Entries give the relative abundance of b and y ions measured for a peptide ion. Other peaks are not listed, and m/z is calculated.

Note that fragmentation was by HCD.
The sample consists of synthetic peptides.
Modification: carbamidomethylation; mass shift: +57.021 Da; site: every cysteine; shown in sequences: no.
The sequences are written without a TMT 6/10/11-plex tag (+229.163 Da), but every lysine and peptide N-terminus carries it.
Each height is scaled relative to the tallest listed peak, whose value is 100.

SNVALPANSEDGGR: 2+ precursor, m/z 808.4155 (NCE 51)
175.119(45) <y1>
232.140(4) <y2>
289.162(85) <y3>
317.202(45) <b1>
404.189(9) <y4>
431.245(100) <b2>
530.314(60) <b3>
533.231(2) <y5>
601.351(45) <b4>
620.263(3) <y6>
714.435(9) <b5>
805.344(1) <y8>
902.396(3) <y9>

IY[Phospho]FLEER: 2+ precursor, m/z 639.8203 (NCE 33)
175.119(59) <y1>
304.162(100) <y2>
343.254(16) <b1>
433.204(8) <y3>
546.288(3) <y4>
586.284(11) <b2>
693.357(3) <y5>
733.352(18) <b3>
846.436(19) <b4>
936.386(7) <y6>
975.479(33) <b5>
1104.522(14) <b6>

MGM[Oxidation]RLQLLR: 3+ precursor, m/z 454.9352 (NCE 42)
175.119(100) <y1>
288.203(19) <y2>
361.211(16) <b1>
399.769(13) <y6++>
401.287(25) <y3>
418.232(36) <b2>
481.759(6) <b6++>
529.346(36) <y4>
538.301(4) <b7++>
642.430(28) <y5>

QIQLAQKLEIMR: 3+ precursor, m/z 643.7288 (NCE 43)
175.119(83) <y1>
306.159(13) <y2>
358.229(100) <b1>
419.243(29) <y3>
471.313(43) <b2>
509.818(4) <y6++>
548.286(7) <y4>
573.847(4) <y7++>
599.371(51) <b3>
609.366(8) <y8++>
634.908(37) <b7++>
661.370(15) <y5>
665.908(7) <y9++>
691.450(11) <b8++>
712.456(22) <b4>
729.937(9) <y10++>
755.971(30) <b9++>
783.493(16) <b5>
786.479(17) <y11++>
812.514(6) <b10++>
878.034(8) <b11++>
911.551(12) <b6>
1146.687(5) <y7>
1217.724(6) <y8>
1330.808(4) <y9>

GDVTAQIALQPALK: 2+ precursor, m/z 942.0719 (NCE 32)
287.192(4) <b1>
376.276(41) <y1>
402.219(37) <b2>
489.360(18) <y2>
501.287(17) <b3>
560.397(4) <y3>
602.335(18) <b4>
657.450(100) <y4>
673.372(17) <b5>
785.508(12) <y5>
801.430(34) <b6>
898.592(9) <y6>
914.514(21) <b7>
969.629(15) <y7>
985.552(19) <b8>
1082.714(6) <y8>
1098.636(15) <b9>
1210.772(3) <y9>
1226.694(20) <b10>
1281.809(3) <y10>
1382.857(3) <y11>
1394.784(2) <b12>
1481.925(2) <y12>
1507.868(2) <b13>

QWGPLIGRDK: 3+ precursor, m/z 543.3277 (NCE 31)
324.206(2) <y3++>
352.716(4) <y4++>
358.229(31) <b1>
376.276(32) <y1>
409.258(4) <y5++>
491.303(26) <y2>
514.327(7) <y7++>
542.837(45) <y8++>
569.340(15) <b8++>
601.330(37) <b3>
626.854(24) <b9++>
635.877(100) <y9++>
704.425(5) <y4>
811.466(51) <b5>
924.550(8) <b6>
981.572(4) <b7>

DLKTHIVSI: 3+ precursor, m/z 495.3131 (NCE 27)
110.071(2) <immonium H>
132.102(2) <y1>
219.134(17) <y2>
318.202(5) <y3>
345.197(1) <b1>
408.273(2) <b3++>
458.797(8) <b4++>
513.829(2) <y7++>
527.326(100) <b5++>
570.371(3) <y8++>
583.869(48) <b6++>
633.403(23) <b7++>
676.919(4) <b8++>

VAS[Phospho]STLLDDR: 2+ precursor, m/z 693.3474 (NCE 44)
175.119(85) <y1>
290.146(100) <y2>
329.239(32) <b1>
400.276(14) <b2>
405.173(5) <y3>
518.257(3) <y4>
631.341(4) <y5>
819.421(2) <y7>

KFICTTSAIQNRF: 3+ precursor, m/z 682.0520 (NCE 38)
166.086(13) <y1>
294.218(59) <b1++>
322.187(9) <y2>
367.752(100) <b2++>
424.294(68) <b3++>
436.230(11) <y3>
504.309(53) <b4++>
554.833(31) <b5++>
564.289(22) <y4>
587.428(21) <b1>
605.357(49) <b6++>
648.873(75) <b7++>
677.373(20) <y5>
684.391(64) <b8++>
734.497(12) <b2>
740.934(16) <b9++>
748.410(20) <y6>
804.963(5) <b10++>
835.442(37) <y7>
847.581(8) <b3>
936.490(33) <y8>
1007.611(4) <b4>
1037.537(25) <y9>
1197.568(36) <y10>
1296.739(4) <b7>
1310.652(16) <y11>
1457.721(13) <y12>

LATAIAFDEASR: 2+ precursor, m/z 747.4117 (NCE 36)
175.119(38) <y1>
262.151(6) <y2>
333.188(39) <y3>
343.254(66) <b1>
414.291(39) <b2>
462.231(100) <y4>
515.339(27) <b3>
577.258(6) <y5>
586.376(46) <b4>
699.460(36) <b5>
724.326(6) <y6>
770.497(29) <b6>
795.363(13) <y7>
908.447(8) <y8>
917.566(5) <b7>
979.484(9) <y9>
1032.593(16) <b8>
1080.532(12) <y10>
1151.569(21) <y11>
1161.635(4) <b9>
1319.704(2) <b11>

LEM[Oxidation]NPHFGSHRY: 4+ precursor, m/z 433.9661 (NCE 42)
182.081(4) <y1>
238.124(13) <y3++>
281.640(3) <y4++>
310.151(5) <y5++>
338.182(19) <y2>
343.254(92) <b1>
383.685(5) <y6++>
421.189(5) <y10+++>
452.215(8) <y7++>
472.297(100) <b2>
475.241(19) <y3>
562.273(14) <y4>
586.292(4) <b8++>
619.295(65) <y5>
733.375(5) <b4>
766.363(78) <y6>
903.422(11) <y7>
1000.475(2) <y8>

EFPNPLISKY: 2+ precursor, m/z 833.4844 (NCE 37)
359.213(100) <b1>
506.281(71) <b2>
539.339(15) <y2>
603.334(7) <b3>
626.371(50) <y3>
654.382(2) <y9++>
717.377(32) <b4>
739.455(22) <y4>
742.948(1) <b9++>
814.430(4) <b5>
852.539(4) <y5>
927.514(13) <b6>
949.592(29) <y6>
1040.598(6) <b7>
1063.635(5) <y7>
1127.630(3) <b8>
1160.688(15) <y8>
1307.756(3) <y9>